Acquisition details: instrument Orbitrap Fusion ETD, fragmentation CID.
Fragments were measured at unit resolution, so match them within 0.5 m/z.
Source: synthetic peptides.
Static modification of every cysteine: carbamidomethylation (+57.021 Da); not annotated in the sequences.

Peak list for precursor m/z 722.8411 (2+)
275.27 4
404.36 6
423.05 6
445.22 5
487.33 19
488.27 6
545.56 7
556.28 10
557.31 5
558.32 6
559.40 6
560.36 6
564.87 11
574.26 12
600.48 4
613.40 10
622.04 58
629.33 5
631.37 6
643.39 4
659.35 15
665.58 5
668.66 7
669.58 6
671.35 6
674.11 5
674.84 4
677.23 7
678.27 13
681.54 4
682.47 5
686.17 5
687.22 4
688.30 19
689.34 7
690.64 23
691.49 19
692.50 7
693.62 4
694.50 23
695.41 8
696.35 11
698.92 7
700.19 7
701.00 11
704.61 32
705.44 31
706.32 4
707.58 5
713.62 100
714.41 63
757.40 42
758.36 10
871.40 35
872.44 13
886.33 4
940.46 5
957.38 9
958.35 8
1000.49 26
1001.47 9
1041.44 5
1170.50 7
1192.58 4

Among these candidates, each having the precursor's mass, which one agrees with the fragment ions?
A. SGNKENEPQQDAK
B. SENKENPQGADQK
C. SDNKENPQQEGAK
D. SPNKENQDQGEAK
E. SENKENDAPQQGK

The answer is C. The b and y ions that match come to 2 for A, 3 for B, 12 for C, 5 for D and 1 for E.

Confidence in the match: 99%
Peak labels: 275.27 y3, 404.36 y4, 445.22 b4, 556.28 b5-18, 564.87 y10^2, 574.26 b5, 622.04 y11^2, 643.39 y6-17, 671.35 b6-17, 688.30 b6, 689.34 b6 isotope, 713.62 prec-18^2, 757.40 y7, 758.36 y7 isotope, 871.40 y8, 872.44 y8 isotope, 1000.49 y9, 1001.47 y9 isotope, 1041.44 b9, 1170.50 b10